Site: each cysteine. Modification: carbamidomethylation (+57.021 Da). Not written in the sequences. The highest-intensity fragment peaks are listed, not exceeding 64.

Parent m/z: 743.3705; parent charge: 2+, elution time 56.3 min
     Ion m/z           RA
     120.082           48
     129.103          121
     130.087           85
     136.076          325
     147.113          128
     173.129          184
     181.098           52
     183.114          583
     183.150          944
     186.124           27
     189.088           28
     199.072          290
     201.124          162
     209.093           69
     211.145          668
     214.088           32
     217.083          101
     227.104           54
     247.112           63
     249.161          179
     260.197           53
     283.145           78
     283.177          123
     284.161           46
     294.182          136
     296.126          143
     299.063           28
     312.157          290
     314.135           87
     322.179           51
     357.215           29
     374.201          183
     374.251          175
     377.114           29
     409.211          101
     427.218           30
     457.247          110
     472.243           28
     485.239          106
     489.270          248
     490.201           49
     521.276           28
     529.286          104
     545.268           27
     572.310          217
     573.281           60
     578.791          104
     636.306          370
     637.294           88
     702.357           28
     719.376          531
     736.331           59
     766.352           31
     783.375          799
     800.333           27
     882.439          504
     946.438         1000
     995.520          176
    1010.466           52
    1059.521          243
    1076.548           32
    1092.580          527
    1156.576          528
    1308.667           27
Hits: {"ISEPLYFM[Oxidation]DNLK": "99%"}
PTMs: oxidation on M8 | Theoretical neutral mass: 1484.7221 Da | Protein match: Long-chain fatty acid transport protein 6 (SLC27A6, Q9Y2P4) | Protein positions: 587-598 | Measured neutral mass: 1484.726 Da
Peak labels: y1 = 147.113; y2 = 260.197; y4 = 489.270; y5 = 636.306; y6 = 783.375; y7 = 946.438; y8 = 1059.521; y9 = 1156.576; y9 2+ = 578.791; b2 = 201.124; b4 = 427.218; y1-H2O = 129.103; y1-NH3 = 130.087; y3-NH3 = 357.215; y4-NH3 = 472.243; y5-CH4SO = 572.310; y6-CH4SO = 719.376; y6-NH3 = 766.352; y7-CH4SO = 882.439; y8-CH4SO = 995.520; y9-CH4SO = 1092.580; b2-H2O = 183.114; b3-H2O = 312.157; b4-H2O = 409.211; a2 = 173.129; int(PL-CO) = 183.150; int(SE-CO) = 189.088; int(SE-H2O) = 199.072; int(EP-H2O) = 209.093; int(PL) = 211.145; int(SE) = 217.083; int(EP) = 227.104; int(SEP-H2O) = 296.126; int(SEP) = 314.135; int(M[Oxidation]DN) = 377.114; int(M[Oxidation]DNL) = 490.201; int(PLYF) = 521.276; immonium F = 120.082; immonium Y = 136.076

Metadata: This one is from Homo sapiens. Peptides were produced with trypsin as the protease. Fragmentation = HCD.